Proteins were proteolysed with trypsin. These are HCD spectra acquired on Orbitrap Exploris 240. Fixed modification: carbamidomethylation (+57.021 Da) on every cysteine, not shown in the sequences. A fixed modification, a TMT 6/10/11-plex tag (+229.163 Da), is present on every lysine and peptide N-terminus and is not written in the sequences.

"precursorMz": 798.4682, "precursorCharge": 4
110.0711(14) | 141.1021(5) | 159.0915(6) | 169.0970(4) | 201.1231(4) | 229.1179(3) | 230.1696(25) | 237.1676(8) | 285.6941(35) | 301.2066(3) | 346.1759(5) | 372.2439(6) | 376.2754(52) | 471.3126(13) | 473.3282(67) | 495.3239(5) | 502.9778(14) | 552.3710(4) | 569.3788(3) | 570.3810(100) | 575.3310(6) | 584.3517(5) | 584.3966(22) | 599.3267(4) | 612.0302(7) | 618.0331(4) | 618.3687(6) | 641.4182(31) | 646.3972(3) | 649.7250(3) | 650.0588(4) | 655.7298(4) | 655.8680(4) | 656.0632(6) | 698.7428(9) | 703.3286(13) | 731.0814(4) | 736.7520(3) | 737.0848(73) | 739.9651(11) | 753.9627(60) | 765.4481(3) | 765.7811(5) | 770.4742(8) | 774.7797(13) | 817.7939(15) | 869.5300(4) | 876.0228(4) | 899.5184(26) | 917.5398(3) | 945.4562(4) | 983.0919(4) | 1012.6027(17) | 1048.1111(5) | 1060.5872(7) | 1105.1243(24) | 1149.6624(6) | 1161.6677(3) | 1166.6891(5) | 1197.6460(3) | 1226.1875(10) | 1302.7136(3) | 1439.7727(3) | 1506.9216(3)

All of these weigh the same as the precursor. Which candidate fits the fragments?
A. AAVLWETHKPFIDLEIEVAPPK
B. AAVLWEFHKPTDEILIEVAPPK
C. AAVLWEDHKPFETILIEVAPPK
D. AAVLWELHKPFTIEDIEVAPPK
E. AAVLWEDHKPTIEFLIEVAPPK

D - AAVLWELHKPFTIEDIEVAPPK. For the b and y ions, the match counts are 20 for A, 19 for B, 19 for C, 31 for D and 19 for E.

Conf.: very strong
What each peak is: 110.0711 (H immonium); 141.1021 (int. AP-CO); 159.0915 (W immonium); 169.0970 (int. AP); 201.1231 (int. DI-CO); 229.1179 (int. DI); 230.1696 (intact tag); 237.1676 (y2++); 285.6941 (y3++); 301.2066 (b1+); 346.1759 (int. PFT); 372.2439 (b2+); 376.2754 (y1+); 471.3126 (b3+); 473.3282 (y2+); 495.3239 (int. HK); 502.9778 (b9+++); 552.3710 (y3-H2O+); 570.3810 (y3+); 575.3310 (b8++); 584.3517 (b11+++); 584.3966 (b4+); 618.0331 (b12+++); 618.3687 (b12+++ isotope); 641.4182 (y4+); 655.7298 (b13+++); 656.0632 (b13+++ isotope); 698.7428 (b14+++); 703.3286 (int. PFTIED); 737.0848 (b15+++); 753.9627 (b9++); 770.4742 (b5+); 774.7797 (b16+++); 817.7939 (b17+++); 869.5300 (y6+); 876.0228 (b11++); 899.5184 (b6+); 917.5398 (b12-H2O++); 983.0919 (b13++); 1012.6027 (b7+); 1105.1243 (b15++); 1149.6624 (b8+); 1161.6677 (b16++); 1226.1875 (b17++); 1506.9216 (b9+)